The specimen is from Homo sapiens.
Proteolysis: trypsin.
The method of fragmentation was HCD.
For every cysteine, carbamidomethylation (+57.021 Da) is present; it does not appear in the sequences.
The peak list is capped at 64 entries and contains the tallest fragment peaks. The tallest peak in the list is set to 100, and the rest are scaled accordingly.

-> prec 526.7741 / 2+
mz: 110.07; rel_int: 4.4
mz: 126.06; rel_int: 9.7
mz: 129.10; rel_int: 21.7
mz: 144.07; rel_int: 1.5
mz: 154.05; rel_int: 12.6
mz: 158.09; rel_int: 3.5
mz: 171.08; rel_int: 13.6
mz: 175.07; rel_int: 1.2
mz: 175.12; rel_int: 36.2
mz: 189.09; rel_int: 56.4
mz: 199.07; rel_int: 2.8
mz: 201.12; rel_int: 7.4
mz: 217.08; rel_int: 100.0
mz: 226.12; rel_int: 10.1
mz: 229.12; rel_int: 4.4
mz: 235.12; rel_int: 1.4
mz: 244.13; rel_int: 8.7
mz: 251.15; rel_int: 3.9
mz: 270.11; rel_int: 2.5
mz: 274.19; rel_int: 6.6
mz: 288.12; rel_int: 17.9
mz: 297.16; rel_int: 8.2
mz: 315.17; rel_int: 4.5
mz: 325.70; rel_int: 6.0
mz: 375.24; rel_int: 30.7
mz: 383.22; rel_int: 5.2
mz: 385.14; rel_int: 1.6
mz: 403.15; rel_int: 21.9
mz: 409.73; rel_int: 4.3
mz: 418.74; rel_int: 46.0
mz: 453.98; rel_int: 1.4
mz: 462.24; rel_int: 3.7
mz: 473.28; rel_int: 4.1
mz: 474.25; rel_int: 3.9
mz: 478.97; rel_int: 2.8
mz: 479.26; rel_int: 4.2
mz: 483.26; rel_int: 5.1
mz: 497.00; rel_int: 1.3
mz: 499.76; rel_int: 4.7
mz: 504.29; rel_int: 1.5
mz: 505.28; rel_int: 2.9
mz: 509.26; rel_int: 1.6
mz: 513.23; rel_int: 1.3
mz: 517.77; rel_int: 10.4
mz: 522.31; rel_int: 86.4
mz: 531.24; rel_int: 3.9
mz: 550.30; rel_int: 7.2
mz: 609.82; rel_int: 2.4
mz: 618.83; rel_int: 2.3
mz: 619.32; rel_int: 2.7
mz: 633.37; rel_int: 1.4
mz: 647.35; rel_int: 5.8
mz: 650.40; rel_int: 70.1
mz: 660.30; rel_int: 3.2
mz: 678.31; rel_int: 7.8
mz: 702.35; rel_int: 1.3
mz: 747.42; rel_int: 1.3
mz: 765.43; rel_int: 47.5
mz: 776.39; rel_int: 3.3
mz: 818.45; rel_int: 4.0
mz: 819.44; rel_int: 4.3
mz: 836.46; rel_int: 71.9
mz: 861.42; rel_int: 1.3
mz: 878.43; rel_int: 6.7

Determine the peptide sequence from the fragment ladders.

Neutral mass 1051.534 Da (precursor m/z 526.7741, 2+).

In the y series, reading runs from the C-terminus and begins at water plus a proton (19.018):
y1 175.12: +156.10 = R
y2 274.19: +99.07 = V
y3 375.24: +101.05 = T
y4 522.31: +147.07 = F
y5 650.40: +128.09 = K
y6 765.43: +115.03 = D
y7 836.46: +71.03 = A
Subtract the last y ion from the whole peptide (MH+): 216.08 = a gap, perhaps D + T, or E + S

In the b series, reading runs from the N-terminus and begins at a proton (1.007):
b2 217.08: +216.07 = a gap, perhaps D + T, or E + S
b3 288.12: +71.04 = A
b4 403.15: +115.03 = D
b5 531.24: +128.09 = K
b6 678.31: +147.07 = F
b8 878.43: +200.12 = a gap, perhaps L/I + S, or T + V
Remaining mass between the last b ion and MH+ - H2O: 156.10 = R

Result: <gap 216.07>ADKFTVR, incomplete where a mass is shown.

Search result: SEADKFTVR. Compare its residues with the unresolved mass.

The gap of 216.07 is SE, calculated 216.075.
Whole peptide: calculated 1051.530 Da, measured 1051.534.

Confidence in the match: 99%
Identified fragments:
175.12  y1
274.19  y2
375.24  y3
522.31  y4
650.40  y5
325.70  y5^2
765.43  y6
383.22  y6^2
836.46  y7
418.74  y7^2
483.26  y8^2
217.08  b2
288.12  b3
403.15  b4
531.24  b5
678.31  b6
878.43  b8
158.09  y1-NH3
504.29  y4-H2O
505.28  y4-NH3
633.37  y5-NH3
747.42  y6-H2O
818.45  y7-H2O
819.44  y7-NH3
409.73  y7-H2O^2
474.25  y8-H2O^2
199.07  b2-H2O
270.11  b3-H2O
385.14  b4-H2O
513.23  b5-H2O
660.30  b6-H2O
189.09  a2
517.77  precursor-H2O^2
201.12  internal TV
244.13  internal DK
315.17  internal ADK
462.24  internal ADKF